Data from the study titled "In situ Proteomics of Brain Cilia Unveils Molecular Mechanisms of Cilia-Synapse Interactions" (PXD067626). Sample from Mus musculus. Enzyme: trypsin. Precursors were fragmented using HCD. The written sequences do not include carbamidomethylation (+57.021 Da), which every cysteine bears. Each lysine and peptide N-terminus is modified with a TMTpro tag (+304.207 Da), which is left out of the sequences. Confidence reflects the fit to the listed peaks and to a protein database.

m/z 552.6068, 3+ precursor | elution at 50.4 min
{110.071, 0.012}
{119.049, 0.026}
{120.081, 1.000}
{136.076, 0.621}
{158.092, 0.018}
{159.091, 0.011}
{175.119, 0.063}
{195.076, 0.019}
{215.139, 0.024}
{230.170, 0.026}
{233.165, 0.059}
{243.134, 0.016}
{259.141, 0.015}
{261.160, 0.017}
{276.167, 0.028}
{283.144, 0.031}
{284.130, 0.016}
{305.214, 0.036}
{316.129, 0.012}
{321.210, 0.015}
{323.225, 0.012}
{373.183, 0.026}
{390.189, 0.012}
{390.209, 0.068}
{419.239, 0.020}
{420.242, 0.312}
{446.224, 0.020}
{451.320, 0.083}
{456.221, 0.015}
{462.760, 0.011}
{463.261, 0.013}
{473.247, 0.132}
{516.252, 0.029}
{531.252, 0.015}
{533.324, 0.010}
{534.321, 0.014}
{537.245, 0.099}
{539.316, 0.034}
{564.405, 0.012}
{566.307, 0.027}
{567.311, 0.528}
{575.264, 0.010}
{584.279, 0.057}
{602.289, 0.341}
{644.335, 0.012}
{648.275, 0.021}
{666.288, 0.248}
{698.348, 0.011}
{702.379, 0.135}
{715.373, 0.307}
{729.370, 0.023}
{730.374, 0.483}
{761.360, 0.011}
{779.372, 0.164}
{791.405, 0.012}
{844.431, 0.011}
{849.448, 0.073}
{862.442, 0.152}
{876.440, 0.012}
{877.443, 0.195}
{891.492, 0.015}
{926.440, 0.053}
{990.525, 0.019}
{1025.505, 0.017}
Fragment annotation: [(175.119, "y1"), (276.167, "y2"), (390.209, "y3"), (537.245, "y4"), (666.288, "y5"), (779.372, "y6"), (390.189, "y6^2+"), (926.440, "y7"), (420.242, "b1"), (567.311, "b2"), (730.374, "b3"), (877.443, "b4"), (990.525, "b5"), (158.092, "y1-NH3"), (259.141, "y2-NH3"), (373.183, "y3-NH3"), (473.247, "y4-CH4SO"), (602.289, "y5-CH4SO"), (648.275, "y5-H2O"), (715.373, "y6-CH4SO"), (761.360, "y6-H2O"), (862.442, "y7-CH4SO"), (1025.505, "y8-CH4SO"), (539.316, "a2"), (702.379, "a3"), (849.448, "a4"), (215.139, "int. LE-CO"), (233.165, "int. FL-CO"), (243.134, "int. LE"), (261.160, "int. FL"), (120.081, "F immonium"), (136.076, "Y immonium"), (305.214, "intact tag")]
Top hit: N(+0.98)FYFLEM(+15.99)NTR
Probability: 0.99
Mods: deamidation on N1 and oxidation on M7
Elemental formula: C69[13C]7H111N15[15N]2O22S
Theoretical neutral mass: 1654.7986 Da
Measured neutral mass: 1654.799 Da